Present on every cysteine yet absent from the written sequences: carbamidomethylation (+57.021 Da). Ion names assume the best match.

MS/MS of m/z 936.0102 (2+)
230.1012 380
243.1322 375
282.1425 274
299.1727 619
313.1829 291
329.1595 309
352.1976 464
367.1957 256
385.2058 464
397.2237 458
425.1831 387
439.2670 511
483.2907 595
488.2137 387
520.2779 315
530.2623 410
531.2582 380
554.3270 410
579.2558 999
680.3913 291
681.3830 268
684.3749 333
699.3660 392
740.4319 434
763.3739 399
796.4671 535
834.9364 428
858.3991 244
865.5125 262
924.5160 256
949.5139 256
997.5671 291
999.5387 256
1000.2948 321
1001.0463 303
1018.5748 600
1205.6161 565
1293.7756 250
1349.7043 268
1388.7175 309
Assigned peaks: 579.26 [y(5)], 763.37 [y(7) +IA], 1388.72 [y(13)], 313.18 [b(3) +LAQ], 483.29 [b(5) +GL], 554.33 [b(6) +A], 796.47 [b(8) +LE], 924.52 [b(9) +Q], 834.94 [y(16)-H2O++], 352.20 [b(4)-H2O], 299.17 [int QGL]
Shortlist:
1. LAQGLALEQAIIAGAM[+15.9949]ER, probability 90%
Calculated monoisotopic mass: 1869.9982 Da
Share of listed intensity explained: 34%
Bond coverage: 7 of 17
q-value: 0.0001
Residues whose order the peaks leave open: L1-Q3, G4-L5, L7-E8, A10-I11, I12-A13, G14-R18

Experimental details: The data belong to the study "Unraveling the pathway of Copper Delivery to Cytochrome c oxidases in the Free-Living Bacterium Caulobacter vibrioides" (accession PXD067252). Species of origin: Caulobacter vibrioides NA1000. Sample details: strain: NA1000; material: whole cells. The proteins were cleaved with trypsin. The instrument used was timsTOF Pro.